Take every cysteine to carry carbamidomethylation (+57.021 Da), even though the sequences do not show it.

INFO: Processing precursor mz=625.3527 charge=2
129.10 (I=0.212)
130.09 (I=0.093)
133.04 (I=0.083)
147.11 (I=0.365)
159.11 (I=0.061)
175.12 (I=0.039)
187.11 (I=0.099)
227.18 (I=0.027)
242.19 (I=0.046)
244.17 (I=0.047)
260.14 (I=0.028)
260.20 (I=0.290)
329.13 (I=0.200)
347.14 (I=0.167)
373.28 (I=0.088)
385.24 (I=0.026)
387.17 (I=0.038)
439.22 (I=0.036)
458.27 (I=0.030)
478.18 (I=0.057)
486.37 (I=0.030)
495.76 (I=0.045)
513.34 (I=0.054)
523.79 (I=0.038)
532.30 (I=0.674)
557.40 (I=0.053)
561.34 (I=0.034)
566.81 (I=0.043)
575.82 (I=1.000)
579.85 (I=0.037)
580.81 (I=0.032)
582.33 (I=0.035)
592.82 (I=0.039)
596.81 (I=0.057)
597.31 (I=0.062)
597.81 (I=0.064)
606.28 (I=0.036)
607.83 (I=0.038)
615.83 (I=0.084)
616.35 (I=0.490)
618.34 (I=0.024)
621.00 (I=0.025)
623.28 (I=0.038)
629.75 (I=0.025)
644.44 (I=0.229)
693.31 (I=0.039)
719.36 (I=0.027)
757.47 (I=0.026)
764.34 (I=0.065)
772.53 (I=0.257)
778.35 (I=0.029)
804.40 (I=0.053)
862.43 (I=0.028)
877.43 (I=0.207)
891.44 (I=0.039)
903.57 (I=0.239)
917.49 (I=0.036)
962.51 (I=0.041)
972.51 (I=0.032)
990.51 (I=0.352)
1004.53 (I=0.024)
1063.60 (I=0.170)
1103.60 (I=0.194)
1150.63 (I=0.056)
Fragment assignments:
m/z 147.11: y1 +K
m/z 260.20: y2 +L
m/z 373.28: y3 +L
m/z 486.37: y4 +L
m/z 557.40: y5 +A
m/z 644.44: y6 +S
m/z 772.53: y7 +K
m/z 903.57: y8 +M
m/z 1063.60: y9 +C
m/z 532.30: y9^2+
m/z 1150.63: y10 +S
m/z 575.82: y10^2+
m/z 187.11: b2 +VS
m/z 347.14: b3 +C
m/z 478.18: b4 +M
m/z 606.28: b5 +K
m/z 693.31: b6 +S
m/z 764.34: b7 +A
m/z 877.43: b8 +L
m/z 439.22: b8^2+
m/z 990.51: b9 +L
m/z 495.76: b9^2+
m/z 1103.60: b10 +L
m/z 129.10: y1-H2O
m/z 130.09: y1-NH3
m/z 242.19: y2-H2O
m/z 523.79: y9-NH3^2+
m/z 566.81: y10-H2O^2+
m/z 329.13: b3-H2O
m/z 972.51: b9-H2O
m/z 159.11: a2
m/z 962.51: a9
m/z 616.35: prec-H2O^2+
m/z 227.18: int(LL)
m/z 260.14: int(MK)
m/z 385.24: int(SALL)
m/z 133.04: imm(C(cam))
Putative IDs:
1. VSCMKSALLLK - 99%
PTMs: only the fixed ones; Formula: C54H100N14O15S2; Theoretical neutral mass: 1248.6934 Da; Mass error: -2.0 ppm; Bonds covered: 10 of 10; Measured neutral mass: 1248.691 Da

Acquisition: Fragmentation was done with HCD. Sample: chemically synthesised peptides.